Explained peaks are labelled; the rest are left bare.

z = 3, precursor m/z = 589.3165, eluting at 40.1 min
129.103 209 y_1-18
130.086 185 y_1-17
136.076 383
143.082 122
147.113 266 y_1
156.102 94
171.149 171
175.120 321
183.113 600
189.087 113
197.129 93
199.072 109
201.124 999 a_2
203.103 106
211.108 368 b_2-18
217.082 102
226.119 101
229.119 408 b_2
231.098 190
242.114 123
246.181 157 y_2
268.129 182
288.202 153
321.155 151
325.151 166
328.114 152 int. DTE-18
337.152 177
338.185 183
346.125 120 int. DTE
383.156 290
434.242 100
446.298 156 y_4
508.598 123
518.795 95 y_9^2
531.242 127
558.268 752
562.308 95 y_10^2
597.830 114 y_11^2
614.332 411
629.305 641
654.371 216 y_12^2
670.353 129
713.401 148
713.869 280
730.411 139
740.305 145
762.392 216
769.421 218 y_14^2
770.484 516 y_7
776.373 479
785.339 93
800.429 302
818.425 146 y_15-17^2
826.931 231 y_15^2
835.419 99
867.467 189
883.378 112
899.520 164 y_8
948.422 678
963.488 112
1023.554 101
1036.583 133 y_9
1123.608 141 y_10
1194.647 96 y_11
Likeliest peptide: IDTELASHEPQVSLVK [confident]
PTMs: none; Elemental formula: C77H128N20O27; Monoisotopic mass: 1764.9258 Da; Precursor mass error: +1.1 ppm; Matched intensity: 36%; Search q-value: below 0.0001

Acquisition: The proteins were cleaved with trypsin. MS2 fragmentation method: HCD.